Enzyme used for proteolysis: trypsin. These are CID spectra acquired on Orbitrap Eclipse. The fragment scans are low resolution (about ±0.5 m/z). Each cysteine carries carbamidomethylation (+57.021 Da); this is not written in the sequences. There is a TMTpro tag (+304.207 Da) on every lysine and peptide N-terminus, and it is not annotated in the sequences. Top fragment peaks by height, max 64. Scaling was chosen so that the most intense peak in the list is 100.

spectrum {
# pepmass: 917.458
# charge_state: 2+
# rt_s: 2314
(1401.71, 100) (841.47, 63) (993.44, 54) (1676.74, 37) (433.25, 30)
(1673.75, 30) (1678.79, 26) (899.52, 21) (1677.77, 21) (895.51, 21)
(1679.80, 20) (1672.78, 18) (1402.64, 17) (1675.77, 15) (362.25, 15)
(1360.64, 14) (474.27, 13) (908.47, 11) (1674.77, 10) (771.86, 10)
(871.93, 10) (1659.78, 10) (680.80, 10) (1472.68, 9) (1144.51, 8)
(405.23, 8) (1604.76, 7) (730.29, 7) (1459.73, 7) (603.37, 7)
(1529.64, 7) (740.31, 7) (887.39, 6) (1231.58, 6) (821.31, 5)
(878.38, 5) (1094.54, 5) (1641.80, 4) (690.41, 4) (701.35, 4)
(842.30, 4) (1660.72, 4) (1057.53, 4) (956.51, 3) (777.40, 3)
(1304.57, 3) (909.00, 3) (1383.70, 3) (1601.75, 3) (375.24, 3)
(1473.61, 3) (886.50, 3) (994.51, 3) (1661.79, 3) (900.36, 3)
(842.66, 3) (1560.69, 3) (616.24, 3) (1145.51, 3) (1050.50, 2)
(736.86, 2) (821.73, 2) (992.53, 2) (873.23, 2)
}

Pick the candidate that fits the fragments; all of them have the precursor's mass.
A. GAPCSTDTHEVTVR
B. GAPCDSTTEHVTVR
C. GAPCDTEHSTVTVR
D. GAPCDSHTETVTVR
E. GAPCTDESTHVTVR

Option A. Ion types: b and y; matched: 28 for A, 21 for B, 17 for C, 17 for D and 17 for E.

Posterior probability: 99%
Peaks accounted for: b1 at 362.25 | y3 at 375.24 | a2 at 405.23 | b2 at 433.25 | y4 at 474.27 | y5 at 603.37 | b9^2+ at 616.24 | b10^2+ at 680.80 | b4 at 690.41 | y12^2+ at 701.35 | y13^2+ at 736.86 | y6 at 740.31 | b12-H2O^2+ at 771.86 | b5 at 777.40 | y7 at 841.47 | y7 iso1 at 842.30 | b6 at 878.38 | precursor-H2O^2+ at 908.47 | y8 at 956.51 | b7 at 993.44 | b7 iso1 at 994.51 | y9 at 1057.53 | b8 at 1094.54 | y10 at 1144.51 | y10 iso1 at 1145.51 | b9 at 1231.58 | y11 at 1304.57 | b10 at 1360.64 | y12-H2O at 1383.70 | y12 at 1401.71 | y12 iso1 at 1402.64 | b11 at 1459.73 | y13 at 1472.68 | y13 iso1 at 1473.61 | b12 at 1560.69 | b13-H2O at 1641.80 | b13 at 1659.78 | b13 iso1 at 1660.72